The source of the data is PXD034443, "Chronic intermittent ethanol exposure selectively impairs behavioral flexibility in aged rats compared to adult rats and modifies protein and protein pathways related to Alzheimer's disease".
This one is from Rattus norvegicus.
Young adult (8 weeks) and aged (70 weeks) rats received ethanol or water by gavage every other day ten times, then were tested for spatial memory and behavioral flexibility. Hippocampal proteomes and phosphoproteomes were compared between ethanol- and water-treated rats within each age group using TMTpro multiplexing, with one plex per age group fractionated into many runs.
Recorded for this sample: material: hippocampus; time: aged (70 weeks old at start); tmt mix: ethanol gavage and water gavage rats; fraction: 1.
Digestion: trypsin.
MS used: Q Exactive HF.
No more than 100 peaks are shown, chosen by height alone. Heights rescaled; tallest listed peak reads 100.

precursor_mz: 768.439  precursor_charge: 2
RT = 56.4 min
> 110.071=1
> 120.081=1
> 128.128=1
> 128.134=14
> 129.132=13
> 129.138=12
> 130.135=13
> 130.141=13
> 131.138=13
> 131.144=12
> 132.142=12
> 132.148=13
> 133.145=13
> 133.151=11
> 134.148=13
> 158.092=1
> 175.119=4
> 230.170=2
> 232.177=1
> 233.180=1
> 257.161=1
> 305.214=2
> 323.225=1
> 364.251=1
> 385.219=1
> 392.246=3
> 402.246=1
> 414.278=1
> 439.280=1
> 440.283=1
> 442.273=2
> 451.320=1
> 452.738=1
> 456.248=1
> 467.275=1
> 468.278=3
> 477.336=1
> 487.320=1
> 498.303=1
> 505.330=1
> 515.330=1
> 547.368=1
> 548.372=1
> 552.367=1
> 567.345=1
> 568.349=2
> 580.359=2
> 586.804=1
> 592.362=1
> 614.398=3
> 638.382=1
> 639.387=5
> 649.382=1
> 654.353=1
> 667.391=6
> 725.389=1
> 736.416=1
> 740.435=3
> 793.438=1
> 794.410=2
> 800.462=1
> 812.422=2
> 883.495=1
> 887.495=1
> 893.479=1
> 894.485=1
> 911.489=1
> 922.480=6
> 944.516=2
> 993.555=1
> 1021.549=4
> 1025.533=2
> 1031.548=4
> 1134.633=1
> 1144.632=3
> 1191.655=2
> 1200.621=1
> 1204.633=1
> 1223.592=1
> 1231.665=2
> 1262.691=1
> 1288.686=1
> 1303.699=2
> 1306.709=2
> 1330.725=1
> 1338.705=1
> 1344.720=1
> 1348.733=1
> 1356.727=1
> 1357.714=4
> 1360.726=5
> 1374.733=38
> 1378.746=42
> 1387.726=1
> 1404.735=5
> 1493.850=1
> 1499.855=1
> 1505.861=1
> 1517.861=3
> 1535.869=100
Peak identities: tag reporter (128.13), tag reporter (128.13), tag reporter (129.13), tag reporter (129.14), tag reporter (130.14), tag reporter (130.14), tag reporter (131.14), tag reporter (131.14), tag reporter (132.14), tag reporter (132.15), tag reporter (133.15), tag reporter (133.15), tag reporter (134.15), y1-NH3 (158.09), y1 (175.12), y2-NH3 (257.16), whole tag (305.21), a1 (364.25), y4-NH3 (385.22), b1 (392.25), y4 (402.25), a2 (477.34), b2-H2O (487.32), y5-NH3 (498.30), b2 (505.33), y5 (515.33), b3 (592.36), y6 (614.40), b4 (649.38), b5 (736.42), b6 (793.44), y8 (800.46), y9 (887.50), a7 (894.49), b7 (922.48), y10 (944.52), a8 (993.56), b8 (1021.55), y11 (1031.55), b9 (1134.63), y12 (1144.63), b10 (1191.66), b11 (1262.69), precursor (1535.87)
Interpretation: [TMTpro]-SLSGSGEVLGAVR
P(correct): 0.90
Runners-up: none
Molecular formula: C59[13C]7H115N17[15N]2O22
Matched intensity: 66%
Backbone bonds with an ion: 12 of 12
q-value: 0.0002
Protein's organism: Rattus norvegicus
Neutral mass: 1534.863 Da
Residues the ladder does not order: none